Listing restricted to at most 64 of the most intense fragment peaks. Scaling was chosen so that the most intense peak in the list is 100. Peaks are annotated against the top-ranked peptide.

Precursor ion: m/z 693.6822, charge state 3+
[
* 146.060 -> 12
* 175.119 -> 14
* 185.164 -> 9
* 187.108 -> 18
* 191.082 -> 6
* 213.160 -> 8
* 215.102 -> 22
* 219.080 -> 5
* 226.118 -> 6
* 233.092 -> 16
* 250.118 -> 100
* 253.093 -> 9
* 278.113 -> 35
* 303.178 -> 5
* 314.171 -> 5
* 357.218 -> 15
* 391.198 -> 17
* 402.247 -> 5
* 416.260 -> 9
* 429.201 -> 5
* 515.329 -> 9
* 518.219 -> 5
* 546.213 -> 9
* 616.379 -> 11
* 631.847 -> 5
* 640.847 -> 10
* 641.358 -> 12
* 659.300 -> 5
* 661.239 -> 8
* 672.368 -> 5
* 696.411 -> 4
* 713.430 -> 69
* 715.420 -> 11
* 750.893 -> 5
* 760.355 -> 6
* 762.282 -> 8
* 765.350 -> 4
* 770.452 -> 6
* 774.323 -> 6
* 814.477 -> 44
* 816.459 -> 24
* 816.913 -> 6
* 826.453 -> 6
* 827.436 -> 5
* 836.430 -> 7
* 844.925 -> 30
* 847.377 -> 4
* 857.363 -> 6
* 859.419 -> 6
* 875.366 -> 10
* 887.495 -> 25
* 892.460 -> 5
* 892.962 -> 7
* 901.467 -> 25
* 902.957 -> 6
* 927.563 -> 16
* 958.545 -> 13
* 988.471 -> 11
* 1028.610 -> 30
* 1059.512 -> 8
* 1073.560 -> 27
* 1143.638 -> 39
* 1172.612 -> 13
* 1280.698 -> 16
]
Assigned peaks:
175.12 → y1
185.16 → int VI-CO
213.16 → int VI
250.12 → a2
253.09 → int HD
278.11 → b2
303.18 → y2
357.22 → y6²⁺
391.20 → b3
416.26 → y3
515.33 → y4
616.38 → y5
631.85 → y11-H2O²⁺
640.85 → y11²⁺
713.43 → y6
750.89 → y13²⁺
814.48 → y7
844.93 → y15²⁺
892.46 → y16-H2O²⁺
892.96 → y16-H2O²⁺ 13C
901.47 → y16²⁺
927.56 → y8
1028.61 → y9
1143.64 → y10
1280.70 → y11
Proposed sequence: NYIGMGYHDTITPTVIQR
Estimated probability: 0.99
Calculated monoisotopic mass: 2078.0255 Da | Share of listed intensity explained: 60% | Backbone bonds with an ion: 14 of 17 | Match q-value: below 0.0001 | Source protein: Glycine dehydrogenase (decarboxylating) (gcvP, Q6MPZ6) | Precursor neutral mass: 2078.025 Da
Probably co-isolated: DVVDAATNEVVVR (2+, m/z 693.86): b2 215.10, b3 314.17, b4 429.20, y7 816.46, y8 887.50, y10 1073.56

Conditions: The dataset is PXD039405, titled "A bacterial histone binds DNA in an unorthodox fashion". The sample: organism: Bdellovibrio bacteriovorus; material: cells; extract: whole cell extract; method: Q Exactive, HCD, 120 min gradient. Proteins were cut into peptides with trypsin. Dissociation method: HCD.